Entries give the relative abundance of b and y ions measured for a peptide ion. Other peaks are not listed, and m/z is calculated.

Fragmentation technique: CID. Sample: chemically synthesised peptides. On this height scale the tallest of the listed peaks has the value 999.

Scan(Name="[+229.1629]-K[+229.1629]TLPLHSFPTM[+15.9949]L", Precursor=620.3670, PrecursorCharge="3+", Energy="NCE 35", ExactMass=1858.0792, mz=[279.137,344.742,380.185,401.284,449.810,477.238,506.352,574.881,586.313,587.428,691.932,711.338,740.458,790.982,801.560,864.500,1011.697,1058.534], abundance=[90,22,22,101,22,505,90,359,22,34,999,22,34,112,56,22,56,22], annotation=["y2","b2(2+)","y3","b3(2+)","b4(2+)","y4","b5(2+)","b6(2+)","y10(2+)","b1","b8(2+)","y6","b9(2+)","b10(2+)","b3","b11(2+)","b5","y9"])

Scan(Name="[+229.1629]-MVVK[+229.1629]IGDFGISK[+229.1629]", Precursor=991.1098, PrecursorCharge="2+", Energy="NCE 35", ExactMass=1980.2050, mz=[361.211,376.276,460.279,463.308,559.348,576.392,601.373,633.413,674.907,703.418,711.940,759.960,761.474,780.482,803.476,811.008,895.509,916.605,952.530,1029.689,1065.614,1086.711,1201.738,1348.806,1405.828,1422.872,1518.912,1521.940,1605.944,1621.009], abundance=[70,90,90,160,100,70,80,110,20,40,80,30,100,979,60,100,100,360,350,240,210,60,999,100,50,140,130,130,80,70], annotation=["b1","y1","b2","y2","b3","y3","b7(2+)","y4","b8(2+)","b9(2+)","y9(2+)","b10(2+)","y10(2+)","y5","b11(2+)","y11(2+)","y6","b4","y7","b5","y8","b6","b7","b8","b9","y9","b10","y10","b11","y11"])

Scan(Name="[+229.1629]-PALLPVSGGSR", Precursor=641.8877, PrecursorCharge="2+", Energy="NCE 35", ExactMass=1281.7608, mz=[376.194,398.260,463.226,511.344,562.294,624.428,659.347,721.481,772.431,820.549,885.515,907.581,956.552,964.603,1021.624,1108.656], abundance=[70,360,60,719,30,999,749,50,430,170,290,100,140,30,40,120], annotation=["y4","b2","y5","b3","y6","b4","y7","b5","y8","b6","y9","b7","y10","b8","b9","b10"])

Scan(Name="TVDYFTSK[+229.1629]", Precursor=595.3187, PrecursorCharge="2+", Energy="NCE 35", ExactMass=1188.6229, mz=[201.123,316.150,356.216,376.276,437.747,463.308,479.214,495.261,544.795,564.355,626.282,711.424,727.330,814.362,874.487,989.514], abundance=[60,170,20,440,20,639,190,160,30,999,290,589,180,180,130,300], annotation=["b2","b3","y4(2+)","y1","y5(2+)","y2","b4","y6(2+)","y7(2+)","y3","b5","y4","b6","b7","y5","y6"])

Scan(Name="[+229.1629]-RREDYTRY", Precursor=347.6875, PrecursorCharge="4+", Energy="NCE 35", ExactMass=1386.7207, mz=[224.477,262.819,271.690,336.211,338.182,439.230,602.293], abundance=[40,999,50,10,20,40,150], annotation=["b3(3+)","b4(3+)","b2(2+)","b3(2+)","y2","y3","y4"])

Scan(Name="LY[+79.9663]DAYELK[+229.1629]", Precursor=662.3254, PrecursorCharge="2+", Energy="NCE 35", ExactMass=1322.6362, mz=[357.121,376.276,426.755,472.148,484.269,489.360,543.185,605.783,618.402,706.248,781.466,835.291,852.503,948.375,967.530], abundance=[110,999,10,500,40,829,500,60,879,360,529,340,350,569,220], annotation=["b2","y1","y5(2+)","b3","y6(2+)","y2","b4","y7(2+)","y3","b5","y4","b6","y5","b7","y6"])

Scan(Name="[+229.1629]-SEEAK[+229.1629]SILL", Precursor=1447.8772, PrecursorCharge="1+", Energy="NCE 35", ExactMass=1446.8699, mz=[446.245,575.287,646.325,802.560,873.597,1002.640,1003.582,1090.615,1131.682,1203.698,1316.783], abundance=[10,40,30,50,90,80,460,440,40,719,999], annotation=["b2","b3","b4","y5","y6","y7","b5","b6","y8","b7","b8"])